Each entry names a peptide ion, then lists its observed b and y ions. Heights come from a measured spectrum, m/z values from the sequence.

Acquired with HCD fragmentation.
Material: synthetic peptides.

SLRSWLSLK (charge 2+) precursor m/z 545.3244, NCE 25
[147.113, 54] "y1"
[201.123, 3] "b2"
[260.197, 21] "y2"
[347.229, 21] "y3"
[357.224, 4] "b3"
[445.266, 3] "y7(2+)"
[472.272, 4] "b8(2+)"
[733.424, 13] "y6"
[743.420, 32] "b6"
[830.452, 46] "b7"
[943.536, 100] "b8"

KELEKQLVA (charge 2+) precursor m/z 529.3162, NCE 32
[189.123, 100] "y2"
[258.145, 39] "b2"
[302.207, 9] "y3"
[371.229, 50] "b3"
[378.716, 15] "b6(2+)"
[430.266, 7] "y4"
[435.258, 83] "b7(2+)"
[484.792, 93] "b8(2+)"
[500.271, 65] "b4"
[558.361, 30] "y5"
[628.366, 56] "b5"
[687.404, 28] "y6"
[756.425, 46] "b6"
[800.488, 59] "y7"
[869.509, 91] "b7"
[929.530, 46] "y8"

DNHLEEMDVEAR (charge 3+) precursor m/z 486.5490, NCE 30
[175.119, 14] "y1"
[237.637, 9] "y4(2+)"
[246.156, 48] "y2"
[367.136, 32] "b3"
[369.656, 2] "b6(2+)"
[375.199, 72] "y3"
[474.267, 60] "y4"
[480.220, 23] "b4"
[589.294, 100] "y5"
[609.263, 34] "b5"
[720.334, 18] "y6"
[738.305, 69] "b6"
[849.377, 3] "y7"
[869.346, 7] "b7"
[984.373, 21] "b8"

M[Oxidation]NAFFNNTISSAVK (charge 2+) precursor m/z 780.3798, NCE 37
[147.113, 15] "y1"
[246.181, 13] "y2"
[262.086, 100] "b2"
[317.218, 8] "y3"
[333.123, 83] "b3"
[404.250, 18] "y4"
[480.191, 5] "b4"
[491.282, 41] "y5"
[604.366, 13] "y6"
[705.414, 9] "y7"
[819.457, 8] "y8"
[933.500, 14] "y9"
[1080.568, 13] "y10"
[1227.637, 7] "y11"
[1298.674, 3] "y12"

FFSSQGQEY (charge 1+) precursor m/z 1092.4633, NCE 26
[182.081, 7] "y1"
[295.144, 40] "b2"
[311.124, 16] "y2"
[382.176, 34] "b3"
[439.182, 16] "y3"
[469.208, 10] "b4"
[496.204, 18] "y4"
[597.267, 73] "b5"
[624.262, 54] "y5"
[654.288, 34] "b6"
[711.294, 48] "y6"
[782.347, 75] "b7"
[798.326, 55] "y7"
[911.389, 100] "b8"
[945.395, 9] "y8"

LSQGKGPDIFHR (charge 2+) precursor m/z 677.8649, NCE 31
[175.119, 22] "y1"
[201.123, 4] "b2"
[312.178, 11] "y2"
[329.182, 4] "b3"
[386.203, 7] "b4"
[421.219, 4] "y7(2+)"
[459.246, 15] "y3"
[485.267, 11] "y8(2+)"
[513.778, 16] "y9(2+)"
[514.298, 13] "b5"
[571.320, 9] "b6"
[572.330, 33] "y4"
[577.807, 16] "y10(2+)"
[621.323, 44] "y11(2+)"
[687.357, 4] "y5"
[783.400, 9] "b8"
[784.410, 33] "y6"
[841.432, 100] "y7"
[896.484, 4] "b9"
[969.526, 11] "y8"
[1026.548, 36] "y9"
[1154.607, 4] "y10"
[1180.611, 5] "b11"

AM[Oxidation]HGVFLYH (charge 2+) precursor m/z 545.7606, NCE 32
[156.077, 100] "y1"
[219.080, 4] "b2"
[319.140, 26] "y2"
[356.139, 4] "b3"
[413.160, 4] "b4"
[432.224, 5] "y3"
[436.724, 42] "y7(2+)"
[510.242, 3] "y8(2+)"
[512.229, 8] "b5"
[579.293, 9] "y4"
[659.297, 8] "b6"
[678.361, 3] "y5"
[735.382, 22] "y6"
[772.381, 9] "b7"
[872.441, 15] "y7"
[935.444, 4] "b8"

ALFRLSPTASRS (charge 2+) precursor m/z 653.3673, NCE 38
[185.128, 58] "b2"
[262.151, 25] "y2"
[332.197, 8] "b3"
[420.220, 8] "y4"
[487.773, 8] "y9(2+)"
[488.298, 42] "b4"
[561.307, 17] "y10(2+)"
[600.846, 50] "b11(2+)"
[618.321, 100] "y6"
[688.414, 42] "b6"
[705.353, 92] "y7"
[818.437, 75] "y8"
[886.515, 25] "b8"
[1044.584, 17] "b10"

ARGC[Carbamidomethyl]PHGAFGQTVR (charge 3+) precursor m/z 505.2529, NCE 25
[340.158, 100] "b6(2+)"
[368.669, 75] "b7(2+)"
[404.188, 75] "b8(2+)"
[560.315, 25] "y5"
[707.383, 50] "y6"
[835.442, 75] "y8"